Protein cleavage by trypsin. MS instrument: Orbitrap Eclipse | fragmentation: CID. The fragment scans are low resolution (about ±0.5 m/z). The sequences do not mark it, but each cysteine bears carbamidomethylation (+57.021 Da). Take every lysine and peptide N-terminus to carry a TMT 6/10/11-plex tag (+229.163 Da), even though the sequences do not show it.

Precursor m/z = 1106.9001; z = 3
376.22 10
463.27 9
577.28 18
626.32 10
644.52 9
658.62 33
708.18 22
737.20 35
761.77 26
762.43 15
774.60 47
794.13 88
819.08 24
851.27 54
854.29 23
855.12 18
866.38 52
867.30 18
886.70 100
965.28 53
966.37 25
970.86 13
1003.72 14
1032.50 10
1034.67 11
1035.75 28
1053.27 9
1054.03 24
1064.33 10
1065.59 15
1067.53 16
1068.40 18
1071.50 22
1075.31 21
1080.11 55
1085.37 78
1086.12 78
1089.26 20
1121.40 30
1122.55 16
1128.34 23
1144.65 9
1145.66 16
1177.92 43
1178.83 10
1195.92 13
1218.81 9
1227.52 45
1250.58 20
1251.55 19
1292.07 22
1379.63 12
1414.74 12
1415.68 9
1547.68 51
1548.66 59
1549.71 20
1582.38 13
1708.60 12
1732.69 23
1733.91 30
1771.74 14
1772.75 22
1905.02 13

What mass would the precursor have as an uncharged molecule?
3317.678 Da, i.e. (m/z − 1.00728) × 3.

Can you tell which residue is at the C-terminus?
That is lysine (K).

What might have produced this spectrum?
TLRCPVM[Oxidation]LVVGDNAPAEEGVVECNSK, high

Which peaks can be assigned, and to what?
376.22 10 y1
463.27 9 y2
577.28 18 y3
626.32 10 unassigned
644.52 9 unassigned
658.62 33 b9++
708.18 22 b10++
737.20 35 y4
761.77 26 unassigned
762.43 15 unassigned
774.60 47 y12++
794.13 88 b12++
819.08 24 unassigned
851.27 54 b13++
854.29 23 unassigned
855.12 18 unassigned
866.38 52 y5
867.30 18 y5 M+1
886.70 100 b14++
965.28 53 y6
966.37 25 y6 M+1
970.86 13 b16++
1003.72 14 unassigned
1032.50 10 unassigned
1034.67 11 unassigned
1035.75 28 unassigned
1053.27 9 unassigned
1054.03 24 unassigned
1064.33 10 y7
1065.59 15 unassigned
1067.53 16 unassigned
1068.40 18 unassigned
1071.50 22 unassigned
1075.31 21 unassigned
1080.11 55 unassigned
1085.37 78 b7-H2O
1086.12 78 unassigned
1089.26 20 unassigned
1121.40 30 y8
1122.55 16 y8 M+1
1128.34 23 b19++
1144.65 9 unassigned
1145.66 16 unassigned
1177.92 43 b20++
1178.83 10 unassigned
1195.92 13 unassigned
1218.81 9 unassigned
1227.52 45 b21++
1250.58 20 y9
1251.55 19 y9 M+1
1292.07 22 b22++
1379.63 12 y10
1414.74 12 b10
1415.68 9 b10 M+1
1547.68 51 y12
1548.66 59 y12 M+1
1549.71 20 unassigned
1582.38 13 unassigned
1708.60 12 unassigned
1732.69 23 y14
1733.91 30 unassigned
1771.74 14 b14
1772.75 22 unassigned
1905.02 13 unassigned

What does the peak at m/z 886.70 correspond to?
m/z 886.70 = b14++; the first 14 residues (TLRCPVMLVVGDNA), charge 2+.

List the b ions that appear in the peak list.
b9, b10, b12, b13, b14, b16, b19, b20, b21 and b22.